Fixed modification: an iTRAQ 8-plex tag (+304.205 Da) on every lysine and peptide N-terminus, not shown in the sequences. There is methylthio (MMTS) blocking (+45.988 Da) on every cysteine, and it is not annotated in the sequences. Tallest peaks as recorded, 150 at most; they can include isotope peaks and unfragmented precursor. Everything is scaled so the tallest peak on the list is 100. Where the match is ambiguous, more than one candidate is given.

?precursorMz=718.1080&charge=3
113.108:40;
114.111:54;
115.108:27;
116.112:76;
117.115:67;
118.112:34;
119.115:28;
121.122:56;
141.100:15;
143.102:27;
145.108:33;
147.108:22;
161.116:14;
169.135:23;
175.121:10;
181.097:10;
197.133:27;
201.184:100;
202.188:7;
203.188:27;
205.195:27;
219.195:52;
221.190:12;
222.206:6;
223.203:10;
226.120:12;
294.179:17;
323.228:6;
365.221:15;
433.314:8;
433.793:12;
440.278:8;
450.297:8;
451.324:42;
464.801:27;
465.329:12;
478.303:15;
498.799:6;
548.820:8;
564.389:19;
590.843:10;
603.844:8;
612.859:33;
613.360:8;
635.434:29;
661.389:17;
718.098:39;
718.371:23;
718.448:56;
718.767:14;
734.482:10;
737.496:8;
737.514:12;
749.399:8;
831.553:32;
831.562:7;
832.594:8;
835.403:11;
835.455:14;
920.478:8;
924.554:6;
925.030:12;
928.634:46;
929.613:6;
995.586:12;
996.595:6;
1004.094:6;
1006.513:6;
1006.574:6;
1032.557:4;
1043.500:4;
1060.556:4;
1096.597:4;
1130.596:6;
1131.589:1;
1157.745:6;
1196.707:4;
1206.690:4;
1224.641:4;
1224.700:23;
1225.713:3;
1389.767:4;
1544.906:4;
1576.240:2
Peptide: KEETQPPVALK
Estimated confidence: near certain, 99%
Elemental formula: C76[13C]21H166N23[15N]3O27; Theoretical neutral mass: 2151.3031 Da; Precursor mass error: -0.4 ppm; Share of listed intensity explained: 43%; From protein: SERPINE1 mRNA-binding protein 1 (SERBP1, Q8NC51); Residues: 92-102; Species: Homo sapiens; Residues whose order the peaks leave open: P7-V8, A9-L10
Interpreted peaks:
y(1): 451.32
y(3): 635.43
y(5): 831.56
y(6)²⁺: 464.80
b(1): 737.51
b(3): 995.59
b(4)²⁺: 548.82
b(5): 1224.70
b(5)²⁺: 612.86
b(6)²⁺: 661.39
b(5)-H2O: 1206.69
b(5)-H2O²⁺: 603.84
a(5): 1196.71
internal PPV: 294.18
internal PPVA: 365.22
internal PPVAL: 478.30
reporter ion: 113.11
reporter ion: 114.11
reporter ion: 115.11
reporter ion: 116.11
reporter ion: 117.12
reporter ion: 118.11
reporter ion: 119.12
reporter ion: 121.12
b(5)²⁺ M+1: 613.36
b(3) M+1: 996.60
b(5) M+1: 1225.71

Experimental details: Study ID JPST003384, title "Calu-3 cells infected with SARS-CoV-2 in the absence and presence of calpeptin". Organism(s): Homo sapiens. The sample: strain: Calu-3; material: cells. Protease: trypsin. For these measurements the instrument was TripleTOF 5600.